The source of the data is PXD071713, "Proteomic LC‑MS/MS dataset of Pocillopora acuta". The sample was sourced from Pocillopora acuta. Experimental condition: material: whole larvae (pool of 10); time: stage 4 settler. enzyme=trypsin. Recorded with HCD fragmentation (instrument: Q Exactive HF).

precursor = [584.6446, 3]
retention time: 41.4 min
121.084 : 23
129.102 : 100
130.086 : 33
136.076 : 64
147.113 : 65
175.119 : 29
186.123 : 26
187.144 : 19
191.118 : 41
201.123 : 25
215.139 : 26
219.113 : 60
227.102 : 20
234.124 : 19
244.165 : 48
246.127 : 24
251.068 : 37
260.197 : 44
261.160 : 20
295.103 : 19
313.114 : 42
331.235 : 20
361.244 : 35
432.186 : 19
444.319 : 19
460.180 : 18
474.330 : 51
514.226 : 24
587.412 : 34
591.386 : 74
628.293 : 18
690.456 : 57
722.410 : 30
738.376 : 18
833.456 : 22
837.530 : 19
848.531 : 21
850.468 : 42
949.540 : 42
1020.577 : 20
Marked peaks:
129.10 → y1-H2O
130.09 → y1-NH3
147.11 → y1
186.12 → b2
260.20 → y2
361.24 → y3
474.33 → y4
587.41 → y5
628.29 → b6
848.53 → y7
Top candidate: GKTPEDFENFIITLK (99%)
Modified residues: none; Share of listed intensity explained: 31%; Backbone bonds with an ion: 8 of 14; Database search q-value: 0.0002; Source protein: Apolipophorin (PMEA_00006554, A0AAU9WHN9); Protein positions: 475-489
Likely interfering peptide: FAVQDFISIK (2+, m/z 584.32): b2 219.11, y6 722.41, y7 850.47, y8 949.54, y9 1020.58